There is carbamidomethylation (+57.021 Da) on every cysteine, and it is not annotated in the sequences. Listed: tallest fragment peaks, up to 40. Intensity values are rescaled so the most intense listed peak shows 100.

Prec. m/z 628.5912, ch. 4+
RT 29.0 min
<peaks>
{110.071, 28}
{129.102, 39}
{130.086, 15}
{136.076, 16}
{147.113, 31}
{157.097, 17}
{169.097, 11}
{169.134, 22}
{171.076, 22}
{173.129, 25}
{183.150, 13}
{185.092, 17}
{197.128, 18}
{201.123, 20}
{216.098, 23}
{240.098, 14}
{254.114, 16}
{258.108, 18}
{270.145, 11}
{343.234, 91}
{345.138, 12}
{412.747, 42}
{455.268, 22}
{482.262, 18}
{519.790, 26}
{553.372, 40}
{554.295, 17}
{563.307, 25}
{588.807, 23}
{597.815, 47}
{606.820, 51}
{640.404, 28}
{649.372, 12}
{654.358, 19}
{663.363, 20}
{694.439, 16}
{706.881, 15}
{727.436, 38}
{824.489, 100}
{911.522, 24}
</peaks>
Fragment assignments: y1 +K = 147.113; y3 +PV = 343.234; y5 +PL = 553.372; y6 +S = 640.404; y7 +S = 727.436; y8 +P = 824.489; y8++ = 412.747; y9 +S = 911.522; b7 = 694.439; b9++ +SQ = 455.268; b10++ +E = 519.790; b11++ +S = 563.307; b12++ +S = 606.820; b13++ +L = 663.363; b14++ +S = 706.881; y1-H2O = 129.102; y1-NH3 = 130.086; b2-NH3 = 169.097; b11-H2O++ = 554.295; b12-H2O++ = 597.815; b13-H2O++ = 654.358; internal SP-CO = 157.097; internal PV-CO = 169.134; internal SL-CO = 173.129; internal SP = 185.092; internal PV = 197.128; internal SL = 201.123; internal SQ = 216.098; internal QE-H2O = 240.098; internal QE = 258.108; internal SQE = 345.138; internal PSSPL = 482.262
Candidate: KGRPALASQESSLSSTSPSSPLPVK
Probability correct: 99%
Also possible: n/a
Cleavages seen: 14 of 24
Residues the ladder does not order: K1-A7, S8-Q9, S15-T16, P21-L22, P23-V24

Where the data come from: Recorded for this sample: run type: standard. Acquired with HCD fragmentation. Sample: chemically synthesised peptides.